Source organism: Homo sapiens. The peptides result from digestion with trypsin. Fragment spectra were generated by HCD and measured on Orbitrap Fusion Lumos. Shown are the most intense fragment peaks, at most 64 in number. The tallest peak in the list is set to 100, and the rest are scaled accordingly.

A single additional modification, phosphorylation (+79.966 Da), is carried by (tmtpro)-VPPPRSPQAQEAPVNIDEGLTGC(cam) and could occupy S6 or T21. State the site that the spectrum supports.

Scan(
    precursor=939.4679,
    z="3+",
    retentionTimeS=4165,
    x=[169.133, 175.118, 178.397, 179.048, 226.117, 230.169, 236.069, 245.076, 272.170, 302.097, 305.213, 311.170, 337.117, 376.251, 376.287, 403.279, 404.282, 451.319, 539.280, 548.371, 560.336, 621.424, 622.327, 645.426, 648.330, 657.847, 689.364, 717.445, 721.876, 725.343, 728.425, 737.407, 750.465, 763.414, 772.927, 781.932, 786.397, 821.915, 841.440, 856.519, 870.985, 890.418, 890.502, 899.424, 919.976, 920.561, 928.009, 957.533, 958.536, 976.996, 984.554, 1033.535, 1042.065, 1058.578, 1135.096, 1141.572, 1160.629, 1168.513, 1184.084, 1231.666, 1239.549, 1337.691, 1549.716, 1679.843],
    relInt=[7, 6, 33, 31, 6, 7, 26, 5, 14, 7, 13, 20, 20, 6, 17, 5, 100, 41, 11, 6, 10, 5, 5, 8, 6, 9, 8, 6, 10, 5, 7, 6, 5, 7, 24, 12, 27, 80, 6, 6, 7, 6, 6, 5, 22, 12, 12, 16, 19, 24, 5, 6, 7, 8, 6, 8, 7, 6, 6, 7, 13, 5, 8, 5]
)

(tmtpro)-VPPPRS(ph)PQAQEAPVNIDEGLTGC(cam), with S6 as the site. There is a fit between b11++ at 786.397, b12++ at 821.915 and b15++ at 976.996 and S6, and none between b11++ at 786.397, b12++ at 821.915 and b15++ at 976.996 and T21.

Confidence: 0.90
Marked peaks:
404.282 b1
821.915 b12++
179.048 y1
786.397 b11++
236.069 y2
772.927 b12-H3PO4++
976.996 b15++
919.976 b14++
311.170 internal-PVN
337.117 y3
376.287 a1
305.213 intact tag
928.009 b15-H3PO4++
920.561 b6-H3PO4
539.280 internal-PVNID
721.876 b10++
657.847 b9++
302.097 internal-DEG
1042.065 b17-H3PO4++
870.985 b14-H3PO4++
737.407 b11-H3PO4++
226.117 internal-PQ
1135.096 b19-H3PO4++
1033.535 b16++
1184.084 b19++
245.076 internal-DE
984.554 b16-H3PO4++
622.327 b8++